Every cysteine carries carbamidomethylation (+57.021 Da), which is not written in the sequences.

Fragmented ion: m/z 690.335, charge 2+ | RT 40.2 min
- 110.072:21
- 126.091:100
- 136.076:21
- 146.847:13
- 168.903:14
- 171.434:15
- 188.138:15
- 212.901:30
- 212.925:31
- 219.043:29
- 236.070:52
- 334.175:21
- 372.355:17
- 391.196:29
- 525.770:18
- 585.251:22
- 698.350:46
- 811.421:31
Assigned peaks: 236.07 = y2 +CG, 585.25 = b6, 698.35 = b7 +L, 811.42 = b8 +I, 110.07 = immonium H, 126.09 = immonium K(ac)-NH3, 136.08 = immonium Y
Peptide matches: {"STTTGHLIYK(ac)CG": "more likely than not"}

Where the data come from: In terms of species, the sample is from Homo sapiens. Sample conditions: strain: SGBS; material: differentiating adipocytes (cells); treatment: adipogenic differentiation; extract: acetyl-lysine immunoaffinity enriched peptides. Digestion of the proteins employed trypsin. What were the spectra measured on? Q Exactive HF.